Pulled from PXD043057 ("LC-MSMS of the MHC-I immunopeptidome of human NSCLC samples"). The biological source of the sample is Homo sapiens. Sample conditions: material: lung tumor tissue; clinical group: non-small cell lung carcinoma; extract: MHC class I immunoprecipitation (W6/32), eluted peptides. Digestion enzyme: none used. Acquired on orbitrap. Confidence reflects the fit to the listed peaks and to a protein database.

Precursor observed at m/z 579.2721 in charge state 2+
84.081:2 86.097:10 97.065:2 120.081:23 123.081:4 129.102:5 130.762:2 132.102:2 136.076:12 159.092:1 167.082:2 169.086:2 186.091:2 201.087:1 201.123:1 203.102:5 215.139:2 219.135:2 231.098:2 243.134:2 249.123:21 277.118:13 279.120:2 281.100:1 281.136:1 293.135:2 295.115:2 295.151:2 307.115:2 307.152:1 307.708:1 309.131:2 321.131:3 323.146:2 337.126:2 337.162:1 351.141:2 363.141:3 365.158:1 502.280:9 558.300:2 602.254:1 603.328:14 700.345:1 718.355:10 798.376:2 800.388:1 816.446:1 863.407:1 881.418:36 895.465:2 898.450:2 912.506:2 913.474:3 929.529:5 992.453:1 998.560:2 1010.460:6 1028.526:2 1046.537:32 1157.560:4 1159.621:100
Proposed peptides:
- FEYDTPRMV (90%)
PTMs: none
Chemical formula: C52H76N12O16S
Theoretical neutral mass: 1156.5223 Da
Mass error: +6.3 ppm
Intensity explained: 38%
Bond coverage: 6 of 8
From protein: P2X purinoceptor 1 (P2RX1, P51575)
Residues: 14-22
Species: Homo sapiens
Observed mass: 1156.530 Da
Peak annotations:
120.081: immonium F
136.076: immonium Y
249.123: y2+
277.118: b2+
502.280: y4+
603.328: y5+
700.345: y6-H2O+
718.355: y6+
863.407: y7-H2O+
881.418: y7+
992.453: y8-H2O+
1010.460: y8+